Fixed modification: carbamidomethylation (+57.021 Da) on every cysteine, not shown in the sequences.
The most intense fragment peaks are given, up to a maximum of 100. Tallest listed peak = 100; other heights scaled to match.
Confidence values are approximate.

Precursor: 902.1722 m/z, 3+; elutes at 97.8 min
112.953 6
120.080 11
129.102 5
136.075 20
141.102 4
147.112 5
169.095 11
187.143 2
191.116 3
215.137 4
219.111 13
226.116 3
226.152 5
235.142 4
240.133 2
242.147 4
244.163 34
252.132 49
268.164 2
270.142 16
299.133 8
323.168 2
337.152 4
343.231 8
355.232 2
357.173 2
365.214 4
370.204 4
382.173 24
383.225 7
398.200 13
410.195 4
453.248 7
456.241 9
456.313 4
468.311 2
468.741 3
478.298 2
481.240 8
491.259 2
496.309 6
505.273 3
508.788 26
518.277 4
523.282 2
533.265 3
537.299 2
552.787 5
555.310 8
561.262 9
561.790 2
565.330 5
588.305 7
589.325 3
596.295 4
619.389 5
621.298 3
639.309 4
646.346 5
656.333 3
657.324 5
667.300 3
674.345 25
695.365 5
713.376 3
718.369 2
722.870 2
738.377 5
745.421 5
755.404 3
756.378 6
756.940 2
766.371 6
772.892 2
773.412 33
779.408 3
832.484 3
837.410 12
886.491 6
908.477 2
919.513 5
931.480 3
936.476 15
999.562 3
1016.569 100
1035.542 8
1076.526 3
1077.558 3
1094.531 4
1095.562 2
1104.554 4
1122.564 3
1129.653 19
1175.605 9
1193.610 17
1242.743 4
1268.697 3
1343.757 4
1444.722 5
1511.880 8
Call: FAYVN[Deamidated]GLAVVSAPATLLPSNVYLVPK (confidence 95%)
Precursor error: +2.2 ppm | Backbone bonds with an ion: 18 of 25 | Precursor neutral mass: 2703.495 Da
Ions assigned:
147.11 → y1
244.16 → y2
343.23 → y3
456.31 → y4
832.48 → y7
919.51 → y8
1016.57 → y9
508.79 → y9²⁺
1129.65 → y10
565.33 → y10²⁺
1242.74 → y11
1511.88 → y14
219.11 → b2
382.17 → b3
481.24 → b4
766.37 → b7
837.41 → b8
936.48 → b9
1035.54 → b10
1122.56 → b11
1193.61 → b12
129.10 → y1-H2O
226.15 → y2-H2O
1104.55 → b11-H2O
1175.61 → b12-H2O
191.12 → a2
453.25 → a4
738.38 → a7
908.48 → a9
141.10 → internal AP-CO
169.10 → internal AP
187.14 → internal TL-CO
215.14 → internal TL
240.13 → internal APA
242.15 → internal GLA
252.13 → internal PAT-H2O
270.14 → internal PAT
299.13 → internal PSN
357.17 → internal N[Deamidated]GLA
383.23 → internal PATL
398.20 → internal PSNV
496.31 → internal PATLL
561.26 → internal PSNVY
674.35 → internal PSNVYL
120.08 → imm(F)
136.08 → imm(Y)

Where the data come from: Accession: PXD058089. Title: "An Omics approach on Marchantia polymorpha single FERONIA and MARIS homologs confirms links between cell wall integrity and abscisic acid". The origin of the sample is Marchantia polymorpha. Sample details: run type: fraction series; material: thallus with rhizoids; pooled conditions: Tak-1, Tak-2, Mpfer-1, Mpmri-1; extract: strong cation exchange fractionation; fraction: SCX fraction 7. Proteins were subjected to digestion with trypsin. These are HCD spectra acquired on Q Exactive Plus.